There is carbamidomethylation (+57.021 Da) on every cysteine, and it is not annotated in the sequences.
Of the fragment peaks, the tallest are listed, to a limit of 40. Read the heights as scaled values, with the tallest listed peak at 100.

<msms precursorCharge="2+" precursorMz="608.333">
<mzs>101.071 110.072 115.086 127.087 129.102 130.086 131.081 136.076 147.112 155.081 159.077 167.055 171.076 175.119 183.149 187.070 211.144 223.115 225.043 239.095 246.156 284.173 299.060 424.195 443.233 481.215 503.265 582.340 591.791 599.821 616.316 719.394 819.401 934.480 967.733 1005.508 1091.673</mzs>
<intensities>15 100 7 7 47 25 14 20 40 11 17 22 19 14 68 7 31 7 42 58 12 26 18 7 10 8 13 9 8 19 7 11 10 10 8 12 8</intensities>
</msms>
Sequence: PLANTHANIHK [confident, 99%]
Calculated mass: 1214.6520 Da | Cleavages seen: 7 of 10 | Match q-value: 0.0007 | Protein: Myoglobin (mb, Q6VN46) | Species: Danio rerio | Order not shown by the fragments: P1-L2, N4-T5, A7-N8
Fragment matches:
* 110.07 = Imm-H
* 129.10 = y1-H2O
* 130.09 = y1-NH3
* 147.11 = y1
* 183.15 = a2
* 211.14 = b2
* 284.17 = y2
* 424.20 = int ANTH
* 503.27 = y9^2
* 582.34 = y5
* 599.82 = precursor-NH3^2
* 616.32 = b6-H2O
* 719.39 = y6
* 819.40 = b8
* 934.48 = y8
* 1005.51 = y9

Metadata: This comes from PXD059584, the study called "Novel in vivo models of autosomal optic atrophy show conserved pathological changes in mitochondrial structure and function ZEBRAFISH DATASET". Species sampled: Danio rerio. Experimental condition: material: larval heads. Enzymatic digestion was performed using trypsin. Tandem mass spectra were obtained on Q Exactive. Peaks come from MaxQuant's processed lists, in which most multiply charged fragments are given as 1+.